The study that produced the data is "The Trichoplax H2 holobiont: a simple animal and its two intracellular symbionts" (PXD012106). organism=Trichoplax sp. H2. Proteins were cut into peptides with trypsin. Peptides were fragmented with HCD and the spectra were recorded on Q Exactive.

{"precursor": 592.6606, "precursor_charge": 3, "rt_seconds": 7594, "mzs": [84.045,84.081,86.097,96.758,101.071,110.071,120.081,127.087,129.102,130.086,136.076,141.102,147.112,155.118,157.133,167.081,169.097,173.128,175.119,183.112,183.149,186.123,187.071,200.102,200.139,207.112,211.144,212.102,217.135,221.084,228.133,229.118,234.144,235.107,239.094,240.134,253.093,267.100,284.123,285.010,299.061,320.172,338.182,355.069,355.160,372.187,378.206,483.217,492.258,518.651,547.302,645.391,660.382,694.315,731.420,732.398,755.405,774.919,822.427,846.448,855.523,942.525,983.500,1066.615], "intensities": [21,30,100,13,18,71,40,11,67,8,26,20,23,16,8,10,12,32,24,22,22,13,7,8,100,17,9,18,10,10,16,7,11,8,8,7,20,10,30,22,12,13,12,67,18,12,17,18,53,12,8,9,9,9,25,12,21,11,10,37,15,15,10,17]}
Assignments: y_1 147.112 | y_5 645.391 | y_7 855.523 | y_9 1066.615 | y_14^2 774.919 | b_2 228.133 | y_1-H2O 129.102 | y_1-NH3 130.086 | a_2 200.139 | PAD internal 284.123 | PADA internal 355.160 | PADAQ internal 483.217 | imm. E-H2O 84.045 | imm. K-NH3 84.081 | imm. L/I 86.097 | imm. Q 101.071
Top candidate: NLPADAQPNPIEIQKK
Estimated confidence: 0.90
Modifications: none; Elemental formula: C78H130N22O25; Calculated monoisotopic mass: 1774.9577 Da; Error: +1.3 ppm; Cleavages seen: 5 of 15; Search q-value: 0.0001; Protein: Uncharacterized protein (TRIADDRAFT_56411, B3RY22); Position in protein: 63-78; Order not fixed by the main ion series: N1-L2, P3-Q7, P8-N9, P10-I11, E12-K15